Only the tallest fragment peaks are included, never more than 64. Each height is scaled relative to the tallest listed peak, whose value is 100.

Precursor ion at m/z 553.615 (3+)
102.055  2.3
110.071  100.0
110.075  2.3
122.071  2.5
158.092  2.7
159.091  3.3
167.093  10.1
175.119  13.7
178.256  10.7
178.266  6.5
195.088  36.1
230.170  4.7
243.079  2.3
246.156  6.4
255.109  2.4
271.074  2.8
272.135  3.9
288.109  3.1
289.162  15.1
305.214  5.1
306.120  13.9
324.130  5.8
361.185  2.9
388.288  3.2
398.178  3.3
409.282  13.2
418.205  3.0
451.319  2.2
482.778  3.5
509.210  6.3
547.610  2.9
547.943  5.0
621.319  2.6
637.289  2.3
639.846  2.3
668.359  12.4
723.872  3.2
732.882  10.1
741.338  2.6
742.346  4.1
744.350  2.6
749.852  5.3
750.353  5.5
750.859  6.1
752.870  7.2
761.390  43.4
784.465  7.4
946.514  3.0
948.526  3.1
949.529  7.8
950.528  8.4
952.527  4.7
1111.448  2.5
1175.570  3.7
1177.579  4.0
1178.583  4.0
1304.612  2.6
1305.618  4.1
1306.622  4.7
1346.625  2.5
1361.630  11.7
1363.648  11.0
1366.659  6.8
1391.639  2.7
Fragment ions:
- 175.119: y1
- 289.162: y2
- 418.205: y3
- 482.778: y5²⁺
- 639.846: y7²⁺
- 668.359: y8²⁺
- 732.882: y9²⁺
- 761.390: y10²⁺
- 195.088: b2
- 324.130: b3
- 509.210: b5
- 255.109: b5²⁺
- 621.319: b8²⁺
- 158.092: y1-NH3
- 272.135: y2-NH3
- 723.872: y9-H2O²⁺
- 752.870: y10-NH3²⁺
- 306.120: b3-H2O
- 167.093: a2
- 547.610: prec-H2O³⁺
- 547.943: prec-NH3³⁺
- 102.055: immonium E
- 110.071: immonium H
- 159.091: immonium W
- 305.214: cleaved tag
Hits: {"HGEGQWNK(+304.21)ENR": "firm, 99%"}
Mods: a TMTpro tag on K8; Calculated monoisotopic mass: 1657.8246 Da; Explained intensity: 63%; Bond coverage: 9 of 10; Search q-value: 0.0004; Taxon: Mus musculus

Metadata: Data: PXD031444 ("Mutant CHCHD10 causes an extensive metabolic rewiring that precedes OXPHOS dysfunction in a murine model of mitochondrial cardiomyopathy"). Origin (species): Mus musculus. Protein digestion was performed with trypsin. Acquisition: HCD on Orbitrap Fusion Lumos.